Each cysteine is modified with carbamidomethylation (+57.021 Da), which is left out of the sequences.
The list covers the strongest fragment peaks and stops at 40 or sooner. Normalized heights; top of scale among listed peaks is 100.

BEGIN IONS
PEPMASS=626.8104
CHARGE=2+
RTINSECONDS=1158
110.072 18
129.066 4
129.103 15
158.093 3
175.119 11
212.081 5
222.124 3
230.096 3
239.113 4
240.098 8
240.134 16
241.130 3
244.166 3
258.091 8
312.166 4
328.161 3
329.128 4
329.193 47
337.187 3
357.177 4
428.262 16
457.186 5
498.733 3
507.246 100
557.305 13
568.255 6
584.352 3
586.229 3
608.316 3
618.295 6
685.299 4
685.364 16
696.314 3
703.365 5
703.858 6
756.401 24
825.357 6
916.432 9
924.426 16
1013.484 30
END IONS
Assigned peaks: y1 at 175.12; y3 at 329.19; y4 at 428.26; y5 at 557.31; y6 at 685.36; y7 at 756.40; y8 at 916.43; y9 at 1013.48; y9²⁺ at 507.25; b2 at 240.13; b3 at 337.19; b5 at 568.26; b6 at 696.31; b7 at 825.36; b8 at 924.43; y1-NH3 at 158.09; y3-NH3 at 312.17; y9-NH3²⁺ at 498.73; b2-H2O at 222.12; p-NH3²⁺ at 618.30; internal PC-CO at 230.10; internal PC at 258.09; internal PCA at 329.13; internal QEV at 357.18; internal PCAQ at 457.19; internal PCAQE at 586.23; internal PCAQEV at 685.30
Best hit: [-17.0265]-QKPCAQEVPGR
Conf.: very high
Competing matches: -
Calculated mass: 1251.6030 Da
Mass error: +2.6 ppm
Bond coverage: 8 of 10
Measured neutral mass: 1251.606 Da
Stretches of unproven order: Q1-K2, P9-G10

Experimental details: The sample derives from Homo sapiens. Proteolytic enzyme: trypsin. The data were collected using HCD fragmentation.